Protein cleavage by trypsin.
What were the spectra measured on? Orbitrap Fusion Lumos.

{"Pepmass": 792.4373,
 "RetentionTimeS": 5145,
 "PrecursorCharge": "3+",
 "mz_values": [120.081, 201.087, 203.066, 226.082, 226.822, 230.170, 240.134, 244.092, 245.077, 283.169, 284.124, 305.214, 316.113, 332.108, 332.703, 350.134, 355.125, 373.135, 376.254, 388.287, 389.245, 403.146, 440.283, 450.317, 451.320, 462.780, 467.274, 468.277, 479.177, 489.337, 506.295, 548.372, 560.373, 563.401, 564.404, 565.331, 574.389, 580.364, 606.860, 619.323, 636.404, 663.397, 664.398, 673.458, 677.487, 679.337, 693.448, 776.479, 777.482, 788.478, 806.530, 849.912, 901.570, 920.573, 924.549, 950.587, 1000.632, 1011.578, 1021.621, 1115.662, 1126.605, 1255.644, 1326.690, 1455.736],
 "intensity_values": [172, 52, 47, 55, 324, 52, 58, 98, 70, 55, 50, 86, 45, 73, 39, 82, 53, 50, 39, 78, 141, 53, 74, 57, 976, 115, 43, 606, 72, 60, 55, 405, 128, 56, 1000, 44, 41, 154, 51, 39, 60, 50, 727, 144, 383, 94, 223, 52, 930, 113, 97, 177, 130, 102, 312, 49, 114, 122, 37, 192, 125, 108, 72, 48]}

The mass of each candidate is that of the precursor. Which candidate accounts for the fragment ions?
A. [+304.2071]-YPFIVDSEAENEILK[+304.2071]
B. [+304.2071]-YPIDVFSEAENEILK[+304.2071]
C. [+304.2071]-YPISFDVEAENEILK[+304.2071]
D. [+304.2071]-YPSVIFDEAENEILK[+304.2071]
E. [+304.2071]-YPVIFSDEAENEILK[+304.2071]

E. Matching the b and y ions to the spectrum gives 12 for A, 11 for B, 11 for C, 12 for D and 15 for E.

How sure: confident, 99%
Interpreted peaks: 120.081 imm(F), 201.087 internal EA, 203.066 internal SD, 226.082 internal EN-H2O, 244.092 internal EN, 245.077 internal DE, 305.214 cleaved tag, 316.113 internal DEA, 332.108 internal SDE, 350.134 internal FSD, 355.125 internal ENE-H2O, 373.135 internal ENE, 403.146 internal SDEA, 440.283 a1+, 451.320 y1+, 468.277 b1+, 479.177 internal FSDE, 564.404 y2+, 565.331 b2+, 636.404 a3+, 664.398 b3+, 677.487 y3+, 777.482 b4+, 806.530 y4+, 920.573 y5+, 924.549 b5+, 1011.578 b6+, 1126.605 b7+, 1255.644 b8+, 1326.690 b9+, 1455.736 b10+